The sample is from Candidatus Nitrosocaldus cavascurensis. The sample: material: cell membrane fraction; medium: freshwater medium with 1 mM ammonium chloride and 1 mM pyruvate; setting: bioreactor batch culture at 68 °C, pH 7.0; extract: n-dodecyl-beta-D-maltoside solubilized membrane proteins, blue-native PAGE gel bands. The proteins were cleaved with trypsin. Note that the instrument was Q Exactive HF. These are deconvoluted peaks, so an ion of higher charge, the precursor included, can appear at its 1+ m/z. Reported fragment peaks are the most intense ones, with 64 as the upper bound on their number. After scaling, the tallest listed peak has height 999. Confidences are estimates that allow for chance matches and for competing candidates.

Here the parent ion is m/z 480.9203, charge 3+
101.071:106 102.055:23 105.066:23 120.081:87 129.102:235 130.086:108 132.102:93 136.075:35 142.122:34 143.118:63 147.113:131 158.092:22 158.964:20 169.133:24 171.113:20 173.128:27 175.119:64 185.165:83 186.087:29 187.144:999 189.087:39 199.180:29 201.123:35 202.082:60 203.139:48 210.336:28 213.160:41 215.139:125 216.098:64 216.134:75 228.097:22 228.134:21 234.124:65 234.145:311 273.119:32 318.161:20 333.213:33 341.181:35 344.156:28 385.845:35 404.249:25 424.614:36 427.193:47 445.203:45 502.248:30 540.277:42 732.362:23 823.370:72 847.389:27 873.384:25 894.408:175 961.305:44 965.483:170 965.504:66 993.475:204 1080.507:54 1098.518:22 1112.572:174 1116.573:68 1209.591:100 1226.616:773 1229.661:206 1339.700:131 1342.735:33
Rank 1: TLNFFREEAVSK 99%
Molecular formula: C65H101N17O20 | Bonds covered: 8 of 11 | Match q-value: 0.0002 | Organism: Candidatus Nitrosocaldus | Observed mass: 1439.739 Da
Matched peaks: y1 = 147.113, y2 = 234.145, y3 = 333.213, y4 = 404.249, y8 = 965.504, y9 = 1112.572, y10 = 1226.616, y11 = 1339.700, b2 = 215.139, y1-H2O = 129.102, y1-NH3 = 130.086, y2-H2O = 216.134, y10-NH3 = 1209.591, a2 = 187.144, AV-CO internal = 143.118, AV internal = 171.113, LN internal = 228.134, immonium E = 102.055, immonium F = 120.081